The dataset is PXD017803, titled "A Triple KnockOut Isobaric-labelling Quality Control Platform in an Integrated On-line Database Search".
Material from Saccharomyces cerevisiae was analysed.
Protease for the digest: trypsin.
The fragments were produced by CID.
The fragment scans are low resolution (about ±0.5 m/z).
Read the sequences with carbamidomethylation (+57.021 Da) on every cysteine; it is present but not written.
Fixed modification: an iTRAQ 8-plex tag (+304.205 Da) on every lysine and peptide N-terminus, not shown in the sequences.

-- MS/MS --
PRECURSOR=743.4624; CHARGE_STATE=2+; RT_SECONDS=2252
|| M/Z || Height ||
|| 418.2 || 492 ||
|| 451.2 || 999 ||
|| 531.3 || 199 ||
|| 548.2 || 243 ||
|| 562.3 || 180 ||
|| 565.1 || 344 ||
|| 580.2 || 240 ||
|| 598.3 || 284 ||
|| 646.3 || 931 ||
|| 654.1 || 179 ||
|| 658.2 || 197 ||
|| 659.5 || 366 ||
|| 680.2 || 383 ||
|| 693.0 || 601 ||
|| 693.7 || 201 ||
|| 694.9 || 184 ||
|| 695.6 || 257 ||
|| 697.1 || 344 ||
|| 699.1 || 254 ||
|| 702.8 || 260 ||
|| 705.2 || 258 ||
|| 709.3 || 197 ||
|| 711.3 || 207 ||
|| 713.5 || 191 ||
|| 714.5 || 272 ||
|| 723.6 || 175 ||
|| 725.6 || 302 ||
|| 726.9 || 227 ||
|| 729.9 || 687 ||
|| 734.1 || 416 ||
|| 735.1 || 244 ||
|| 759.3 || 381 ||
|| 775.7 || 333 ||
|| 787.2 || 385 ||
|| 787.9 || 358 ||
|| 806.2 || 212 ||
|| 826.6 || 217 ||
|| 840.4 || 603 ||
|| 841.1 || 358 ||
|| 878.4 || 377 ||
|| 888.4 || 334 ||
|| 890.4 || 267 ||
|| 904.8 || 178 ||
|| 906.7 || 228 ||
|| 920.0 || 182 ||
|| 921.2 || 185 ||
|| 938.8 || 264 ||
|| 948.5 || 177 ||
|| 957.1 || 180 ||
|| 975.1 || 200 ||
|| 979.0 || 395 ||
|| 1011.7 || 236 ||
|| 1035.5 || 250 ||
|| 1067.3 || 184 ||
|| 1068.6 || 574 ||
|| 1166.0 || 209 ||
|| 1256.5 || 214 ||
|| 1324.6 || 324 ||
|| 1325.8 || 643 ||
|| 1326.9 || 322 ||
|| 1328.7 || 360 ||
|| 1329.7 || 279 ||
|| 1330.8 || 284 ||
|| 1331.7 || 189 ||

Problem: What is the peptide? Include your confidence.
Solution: LIDEIFK
Confidence: 0.95

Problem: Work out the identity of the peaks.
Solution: y1 (451.2) | b3 (646.3) | y4 (840.4) | y6 (1068.6) | b1 (418.2) | precursor-H2O²⁺ (734.1) | b5 (888.4) | y2 (598.3) | b6 (1035.5) | y2-H2O (580.2) | y3 (711.3) | b2 (531.3)

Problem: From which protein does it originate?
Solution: eIF-2-alpha kinase activator GCN1 (GCN1, P33892), residues 377 to 383.

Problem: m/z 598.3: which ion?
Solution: Ion y2 is the peak at m/z 598.3: the last 2 residues (FK), charge 1+.